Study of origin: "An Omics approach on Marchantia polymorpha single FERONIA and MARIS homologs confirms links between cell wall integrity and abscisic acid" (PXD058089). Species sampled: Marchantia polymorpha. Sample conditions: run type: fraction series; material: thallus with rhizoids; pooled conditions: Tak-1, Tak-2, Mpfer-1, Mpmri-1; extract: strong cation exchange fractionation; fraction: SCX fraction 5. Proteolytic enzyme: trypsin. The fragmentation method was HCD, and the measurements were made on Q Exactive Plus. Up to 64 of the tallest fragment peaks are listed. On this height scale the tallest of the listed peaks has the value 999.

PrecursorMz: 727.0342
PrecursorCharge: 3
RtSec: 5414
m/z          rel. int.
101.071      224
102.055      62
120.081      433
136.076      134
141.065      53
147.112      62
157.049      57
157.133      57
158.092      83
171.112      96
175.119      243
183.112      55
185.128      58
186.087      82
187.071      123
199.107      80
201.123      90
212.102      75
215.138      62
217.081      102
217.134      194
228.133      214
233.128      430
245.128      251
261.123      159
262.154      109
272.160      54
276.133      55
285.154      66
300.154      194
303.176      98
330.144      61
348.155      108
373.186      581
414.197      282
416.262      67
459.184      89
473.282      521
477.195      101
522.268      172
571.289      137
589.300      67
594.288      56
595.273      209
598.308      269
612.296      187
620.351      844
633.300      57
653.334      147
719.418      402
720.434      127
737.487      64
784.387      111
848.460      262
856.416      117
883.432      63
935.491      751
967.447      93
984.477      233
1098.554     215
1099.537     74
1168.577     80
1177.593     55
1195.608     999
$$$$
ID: ADLNPTPFQPYSEVFGLQR, 99%
Modifications: none; Molecular formula: C100H147N25O30; Monoisotopic mass: 2178.0746 Da; Bonds covered: 15 of 18; Neutral mass: 2178.081 Da
Marked peaks:
ion	m/z
imm. Q	101.07
imm. E	102.06
imm. F	120.08
imm. Y	136.08
y(1)-NH3	158.09
internal-GL	171.11
y(1)	175.12
b(2)	187.07
internal-PT	199.11
internal-NP	212.10
internal-SE	217.08
internal-PF-CO	217.13
internal-LN	228.13
internal-PY-CO	233.13
internal-PF	245.13
internal-PY	261.12
a(3)	272.16
internal-FQ	276.13
b(3)	300.15
y(2)	303.18
internal-PYS-H2O	330.14
internal-PYS	348.16
internal-PFQ	373.19
b(4)	414.20
y(3)	416.26
y(4)	473.28
internal-PYSE	477.20
internal-PTPFQ	571.29
y(10)-H2O(2+)	589.30
b(6)-H2O	594.29
b(6)-NH3	595.27
y(10)(2+)	598.31
b(6)	612.30
y(5)	620.35
internal-PFQPY	633.30
y(11)-H2O(2+)	653.33
y(6)	719.42
y(7)	848.46
b(8)	856.42
y(8)	935.49
b(9)-NH3	967.45
b(9)	984.48
y(9)	1098.55
y(10)-H2O	1177.59
y(10)	1195.61